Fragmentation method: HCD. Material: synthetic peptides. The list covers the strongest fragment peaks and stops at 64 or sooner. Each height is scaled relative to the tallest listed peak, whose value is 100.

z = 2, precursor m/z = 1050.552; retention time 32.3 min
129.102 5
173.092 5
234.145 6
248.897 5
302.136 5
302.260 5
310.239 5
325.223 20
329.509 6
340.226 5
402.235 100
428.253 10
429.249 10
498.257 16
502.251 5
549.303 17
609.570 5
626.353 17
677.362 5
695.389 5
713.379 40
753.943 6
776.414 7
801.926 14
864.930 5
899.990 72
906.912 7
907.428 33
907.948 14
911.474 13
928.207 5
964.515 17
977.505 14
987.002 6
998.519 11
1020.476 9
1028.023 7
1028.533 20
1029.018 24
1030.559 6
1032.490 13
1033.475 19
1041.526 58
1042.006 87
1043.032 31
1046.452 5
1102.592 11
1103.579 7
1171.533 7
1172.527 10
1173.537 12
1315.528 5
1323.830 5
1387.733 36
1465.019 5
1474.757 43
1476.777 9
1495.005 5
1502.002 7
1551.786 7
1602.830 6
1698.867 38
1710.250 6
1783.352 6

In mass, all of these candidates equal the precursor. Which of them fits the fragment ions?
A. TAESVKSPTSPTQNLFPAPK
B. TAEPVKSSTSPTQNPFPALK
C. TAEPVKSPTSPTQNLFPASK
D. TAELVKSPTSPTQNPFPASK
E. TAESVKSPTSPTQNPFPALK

Answer: C
Matched fragment ions of the b and y series: 5 for A, 12 for B, 21 for C, 11 for D and 5 for E.

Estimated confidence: very strong
Ions assigned: 129.102 y1-H2O+, 173.092 b2+, 234.145 y2+, 302.136 b3+, 325.223 int. PVK, 402.235 y4+, 429.249 int. LFPA, 498.257 b5+, 549.303 y5+, 626.353 b6+, 713.379 b7+, 776.414 b15++, 801.926 y15++, 899.990 y17++, 911.474 b9+, 964.515 y18++, 977.505 b19++, 998.519 b10+, 1102.592 y10+, 1387.733 y13+, 1474.757 y14+, 1551.786 b15+, 1602.830 y15+, 1698.867 b16+